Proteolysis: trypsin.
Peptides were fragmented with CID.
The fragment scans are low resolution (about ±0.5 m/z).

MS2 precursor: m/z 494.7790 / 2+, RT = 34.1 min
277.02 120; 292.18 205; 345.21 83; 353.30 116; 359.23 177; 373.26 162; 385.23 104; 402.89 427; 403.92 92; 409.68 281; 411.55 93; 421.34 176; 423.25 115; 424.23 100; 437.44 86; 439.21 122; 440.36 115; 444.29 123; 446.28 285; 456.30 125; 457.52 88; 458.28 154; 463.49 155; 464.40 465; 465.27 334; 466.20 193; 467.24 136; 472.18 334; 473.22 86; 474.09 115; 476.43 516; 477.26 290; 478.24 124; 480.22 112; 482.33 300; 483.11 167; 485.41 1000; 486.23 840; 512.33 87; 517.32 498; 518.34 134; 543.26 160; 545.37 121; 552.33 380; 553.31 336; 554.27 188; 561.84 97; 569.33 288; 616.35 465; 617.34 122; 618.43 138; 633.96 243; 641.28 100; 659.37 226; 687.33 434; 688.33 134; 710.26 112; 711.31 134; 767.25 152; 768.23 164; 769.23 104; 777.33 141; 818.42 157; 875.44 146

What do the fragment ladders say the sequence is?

Precursor m/z = 494.7790, charge = 2+, neutral mass = 987.543 Da.

y series, C-terminal residue first, counted from water plus a proton (19.018):
y? 446.28: +427.26 = residues not identified by this step
y? 517.32: +71.04 = A
y? 616.35: +99.03 = V
y? 687.33: +70.98 = A
y? 818.42: +131.09 = M
y? 875.44: +57.02 = G
Subtracting the last y ion from MH+: 113.11 = L/I

Starting from a proton (1.007), the b series reads from the N-terminus:
b? 373.26: +372.25 = a mass that would fit W + W
b? 472.18: +98.92 = V
b? 543.26: +71.08 = A
Subtracting water and the last b ion from MH+: 427.28 = residues not identified by this step

Combined: LGMAVA[427.26 Da]. These steps give only the mass of each gap. Each L may be isoleucine.

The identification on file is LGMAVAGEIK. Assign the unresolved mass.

427.26 Da is GEIK, whose residues add up to 427.243.
Total: 987.542 Da calculated, 987.543 Da from the precursor.

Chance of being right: 99%
What each peak is: 446.28 (y4); 517.32 (y5); 616.35 (y6); 687.33 (y7); 818.42 (y8); 409.68 (y8++); 875.44 (y9); 373.26 (b4); 472.18 (b5); 543.26 (b6); 711.31 (b8-H2O); 345.21 (a4); 485.41 (precursor-H2O++); 473.22 (b5 iso1); 518.34 (y5 iso1); 617.34 (y6 iso1); 688.33 (y7 iso1)